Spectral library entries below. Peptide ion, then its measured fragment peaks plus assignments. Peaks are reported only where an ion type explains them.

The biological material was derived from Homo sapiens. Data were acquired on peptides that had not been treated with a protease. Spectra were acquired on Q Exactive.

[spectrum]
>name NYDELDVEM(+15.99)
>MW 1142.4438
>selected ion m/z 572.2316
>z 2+
136.076:100% <immonium Y>
250.118:42% <a2>
277.085:49% <y2-H2O>
278.114:20% <b2>
295.096:17% <y2>
358.161:10% <DEL internal>
393.140:11% <b3>
473.187:17% <DELD internal>
522.183:17% <b4>
750.292:12% <b6>
Probability: 99%

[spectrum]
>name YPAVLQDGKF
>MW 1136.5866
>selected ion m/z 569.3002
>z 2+
136.075:44% <immonium Y>
166.086:9% <y1>
233.128:12% <a2>
268.166:8% <PAV internal>
332.161:10% <b3>
351.203:8% <y3>
431.228:7% <b4>
707.371:26% <y6>
787.400:10% <b7>
806.443:24% <y7>
877.475:55% <y8>
974.530:85% <y9>
1137.599:100% <parent>
Probability: 99%

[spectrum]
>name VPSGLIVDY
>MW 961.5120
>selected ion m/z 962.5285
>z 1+
136.076:4% <immonium Y>
197.130:5% <b2>
242.114:4% <PSG internal>
355.197:26% <PSGL internal>
426.271:17% <a5>
454.267:41% <b5>
468.283:31% <PSGLI internal>
539.356:26% <a6>
567.350:100% <b6>
638.422:12% <a7>
666.416:36% <b7>
781.446:35% <b8>
863.453:17% <y8>
Probability: 98%

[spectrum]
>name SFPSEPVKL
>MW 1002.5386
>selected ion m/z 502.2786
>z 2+
132.102:2% <y1>
157.097:2% <PS-CO internal>
167.082:1% <PS-H2O internal>
169.134:2% <PV-CO internal>
185.092:3% <PS internal>
197.128:2% <PV internal>
207.113:54% <a2>
228.171:1% <VK internal>
235.107:4% <b2>
260.197:7% <y2>
296.124:4% <PSE-H2O internal>
314.135:9% <PSE internal>
325.223:7% <PVK internal>
376.220:1% <y7-H2O^2>
376.712:1% <y7-NH3^2>
411.187:3% <PSEP internal>
456.318:20% <y4>
510.256:13% <PSEPV internal>
567.351:3% <y5-H2O>
585.360:5% <y5>
638.351:6% <PSEPVK internal>
672.392:14% <y6>
751.434:2% <y7-H2O>
769.447:100% <y7>
Probability: 99%

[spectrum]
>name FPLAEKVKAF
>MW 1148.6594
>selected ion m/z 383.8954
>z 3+
166.086:33% <y1>
217.134:8% <a2>
237.124:12% <y2>
245.129:8% <b2>
282.182:14% <PLA internal>
329.184:11% <AEK internal>
365.218:24% <y3>
411.226:11% <PLAE internal>
428.254:19% <AEKV internal>
464.287:14% <y4>
592.381:15% <y5>
638.383:10% <PLAEKV internal>
721.424:20% <y6>
792.459:86% <y7>
905.552:71% <y8>
984.600:18% <b9>
1002.597:100% <y9>
Probability: 99%